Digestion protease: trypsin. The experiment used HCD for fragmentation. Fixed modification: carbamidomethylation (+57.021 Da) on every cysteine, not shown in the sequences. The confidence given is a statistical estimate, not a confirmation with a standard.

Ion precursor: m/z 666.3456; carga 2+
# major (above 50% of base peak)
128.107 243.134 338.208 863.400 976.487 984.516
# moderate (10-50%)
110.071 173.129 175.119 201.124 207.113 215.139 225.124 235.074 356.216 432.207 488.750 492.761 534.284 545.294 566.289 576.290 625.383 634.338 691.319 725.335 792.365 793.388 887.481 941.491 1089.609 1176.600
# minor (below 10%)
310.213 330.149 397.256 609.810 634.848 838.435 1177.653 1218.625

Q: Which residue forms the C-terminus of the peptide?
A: R, that is, arginine.

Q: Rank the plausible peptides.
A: (ac)-LSIIATDHTYR (fairly confident, 90%)

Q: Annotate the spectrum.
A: 110.071 immonium H, 128.107 a1, 173.129 int(SI-CO), 175.119 y1, 201.124 int(SI), 215.139 a2, 225.124 b2-H2O, 243.134 b2, 338.208 b3-H2O, 356.216 b3, 432.207 y7^2+, 488.750 y8^2+, 545.294 y9^2+, 576.290 y4, 691.319 y5, 792.365 y6, 863.400 y7, 976.487 y8, 1176.600 y10

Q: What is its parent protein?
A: Collagen alpha-1(VI) chain (COL6A1, P12109), residues 200 to 210.

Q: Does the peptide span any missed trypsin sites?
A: There are none.

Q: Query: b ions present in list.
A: b2 and b3.

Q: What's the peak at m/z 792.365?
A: The ion y6 gives the peak at m/z 792.365; it corresponds to the last 6 residues (TDHTYR), charge 1+.